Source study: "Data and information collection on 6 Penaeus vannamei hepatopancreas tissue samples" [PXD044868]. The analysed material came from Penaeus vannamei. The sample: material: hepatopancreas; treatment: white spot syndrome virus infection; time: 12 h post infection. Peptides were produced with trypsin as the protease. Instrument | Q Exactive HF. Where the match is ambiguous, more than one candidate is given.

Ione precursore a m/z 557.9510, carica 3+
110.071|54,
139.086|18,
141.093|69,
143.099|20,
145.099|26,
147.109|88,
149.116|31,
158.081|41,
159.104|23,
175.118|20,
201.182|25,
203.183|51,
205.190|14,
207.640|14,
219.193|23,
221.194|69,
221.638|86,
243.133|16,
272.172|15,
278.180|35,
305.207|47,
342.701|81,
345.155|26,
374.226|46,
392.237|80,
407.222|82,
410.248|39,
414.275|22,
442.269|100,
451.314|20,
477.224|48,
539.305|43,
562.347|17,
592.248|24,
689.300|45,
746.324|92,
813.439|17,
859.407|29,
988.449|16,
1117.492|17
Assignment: [+304.2054]-HLEELGPDQC[+71.0371]R
Match confidence: fair, 75%
Other possibilities: something else - speculative, 25%
Explained peaks:
b1	442.269
y6	746.324
b1++	221.638
b4++	407.222
b3++	342.701
imm. H	110.071
y3	477.224
y5	689.300
b2++	278.180
y7	859.407
y5++	345.155
y4	592.248
a1	414.275
y1	175.118
b4	813.439
y9	1117.492
LE internal	243.133
y8	988.449